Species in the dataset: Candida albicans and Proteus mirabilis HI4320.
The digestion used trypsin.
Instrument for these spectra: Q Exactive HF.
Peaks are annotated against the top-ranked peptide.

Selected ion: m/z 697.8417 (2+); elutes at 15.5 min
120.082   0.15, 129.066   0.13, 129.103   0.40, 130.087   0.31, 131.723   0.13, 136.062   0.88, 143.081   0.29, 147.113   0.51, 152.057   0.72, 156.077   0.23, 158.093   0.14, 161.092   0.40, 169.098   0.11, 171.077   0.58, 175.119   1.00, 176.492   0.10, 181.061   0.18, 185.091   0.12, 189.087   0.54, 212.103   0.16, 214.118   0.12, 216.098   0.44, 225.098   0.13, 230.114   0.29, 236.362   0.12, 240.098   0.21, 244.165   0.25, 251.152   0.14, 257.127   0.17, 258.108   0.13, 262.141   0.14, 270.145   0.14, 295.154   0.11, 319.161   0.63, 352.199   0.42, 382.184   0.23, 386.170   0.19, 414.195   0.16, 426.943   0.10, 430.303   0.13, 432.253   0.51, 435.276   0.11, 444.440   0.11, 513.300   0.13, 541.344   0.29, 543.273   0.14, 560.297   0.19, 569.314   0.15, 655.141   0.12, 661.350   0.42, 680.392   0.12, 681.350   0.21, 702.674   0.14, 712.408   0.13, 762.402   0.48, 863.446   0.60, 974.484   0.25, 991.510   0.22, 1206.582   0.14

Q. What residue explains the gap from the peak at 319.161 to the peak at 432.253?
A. The gap is 113.092, which matches leucine or isoleucine (L/I), residue mass 113.084.

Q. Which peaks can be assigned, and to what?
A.
147.113 y1 +K
262.141 y2 +D
319.161 y3 +G
432.253 y4 +L
560.297 y5 +Q
661.350 y6 +T
762.402 y7 +T
863.446 y8 +T
991.510 y9 +Q
1206.582 y11 +SQ
189.087 b2 +ST
129.103 y1-H2O
130.087 y1-NH3
543.273 y5-NH3
974.484 y9-NH3
171.077 b2-H2O
258.108 b3-H2O
386.170 b4-H2O
161.092 a2
212.103 int. QT-H2O
216.098 int. SQ
230.114 int. QT

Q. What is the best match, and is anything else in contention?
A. STSQQTTTQLGDK [very strong]

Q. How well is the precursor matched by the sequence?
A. Computed m/z 697.8415, giving +0.2 ppm error.

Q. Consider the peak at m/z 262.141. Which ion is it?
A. That's y2 at m/z 262.141, in other words the last 2 residues (DK), charge 1+.

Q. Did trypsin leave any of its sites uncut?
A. Count: 0.

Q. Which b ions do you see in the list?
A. b2.